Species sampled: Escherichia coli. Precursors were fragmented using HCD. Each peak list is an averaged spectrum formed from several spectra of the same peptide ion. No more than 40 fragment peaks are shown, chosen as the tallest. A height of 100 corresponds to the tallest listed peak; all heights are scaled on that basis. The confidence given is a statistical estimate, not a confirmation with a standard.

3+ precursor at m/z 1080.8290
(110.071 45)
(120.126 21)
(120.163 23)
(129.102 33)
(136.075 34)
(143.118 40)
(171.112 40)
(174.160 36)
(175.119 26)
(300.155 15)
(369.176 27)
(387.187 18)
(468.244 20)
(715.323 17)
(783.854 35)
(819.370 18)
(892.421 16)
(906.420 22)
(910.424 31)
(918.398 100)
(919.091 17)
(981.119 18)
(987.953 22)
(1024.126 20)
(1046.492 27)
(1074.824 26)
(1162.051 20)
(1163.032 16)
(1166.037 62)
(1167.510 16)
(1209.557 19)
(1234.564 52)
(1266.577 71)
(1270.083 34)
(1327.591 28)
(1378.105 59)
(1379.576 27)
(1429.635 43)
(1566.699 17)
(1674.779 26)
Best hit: GIESVTDAHGYQTMLAHYGYKPEMEQER [99%]
PTMs: none; Calculated mass: 3239.4652 Da; Bonds covered: 16 of 27; Order not shown by the fragments: G1-I2, G10-L15, P22-E27
Labelled peaks:
110.071,imm. H
136.075,imm. Y
143.118,a2
171.112,b2
175.119,y1
300.155,b3
369.176,b4-H2O
387.187,b4
468.244,b5-H2O
715.323,y11 2+
783.854,y12 2+
819.370,y13 2+
892.421,b9-H2O
906.420,b17 2+
910.424,b9
918.398,y7
981.119,y25 3+
987.953,b18 2+
1024.126,y26 3+
1046.492,y8
1074.824,parent-H2O 3+
1162.051,b21 2+
1166.037,y19 2+
1209.557,y9
1234.564,y20 2+
1266.577,y10
1270.083,y21 2+
1327.591,y22 2+
1378.105,y23 2+
1429.635,y11
1566.699,y12
1674.779,b16